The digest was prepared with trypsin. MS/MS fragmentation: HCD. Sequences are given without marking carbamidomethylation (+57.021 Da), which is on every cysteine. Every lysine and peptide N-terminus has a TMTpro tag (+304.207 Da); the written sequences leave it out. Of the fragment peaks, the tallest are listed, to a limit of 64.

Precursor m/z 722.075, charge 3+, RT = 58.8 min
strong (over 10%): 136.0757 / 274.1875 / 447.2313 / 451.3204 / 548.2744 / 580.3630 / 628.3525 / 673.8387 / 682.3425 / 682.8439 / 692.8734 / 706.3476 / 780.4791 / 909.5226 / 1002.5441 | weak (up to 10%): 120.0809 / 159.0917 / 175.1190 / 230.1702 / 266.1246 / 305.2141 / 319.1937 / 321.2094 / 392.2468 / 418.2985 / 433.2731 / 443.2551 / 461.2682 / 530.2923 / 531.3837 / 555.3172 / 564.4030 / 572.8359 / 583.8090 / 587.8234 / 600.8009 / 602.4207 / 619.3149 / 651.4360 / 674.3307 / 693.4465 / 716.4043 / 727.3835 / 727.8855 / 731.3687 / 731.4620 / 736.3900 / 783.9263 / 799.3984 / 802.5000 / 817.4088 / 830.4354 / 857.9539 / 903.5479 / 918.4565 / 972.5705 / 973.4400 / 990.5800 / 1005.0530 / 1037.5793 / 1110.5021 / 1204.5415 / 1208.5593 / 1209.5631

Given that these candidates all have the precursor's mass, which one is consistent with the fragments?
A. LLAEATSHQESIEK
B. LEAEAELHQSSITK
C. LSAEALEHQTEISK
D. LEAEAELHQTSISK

A, peptide LLAEATSHQESIEK.

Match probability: 0.99
Peaks accounted for:
451.3204 y1
580.3630 y2
909.5226 y5
780.4791 y4
628.3525 b9++
692.8734 b10++
731.4620 b4
716.4043 prec-NH3+++
1037.5793 y6
990.5800 b7
972.5705 b7-H2O
727.8855 b11-H2O++ isotope
693.4465 y3
736.3900 b11++
802.5000 b5
587.8234 y7++
727.3835 b11-H2O++
305.2141 whole tag
418.2985 b1
903.5479 b6
531.3837 b2
602.4207 b3
783.9263 b12-H2O++
555.3172 b8-H2O++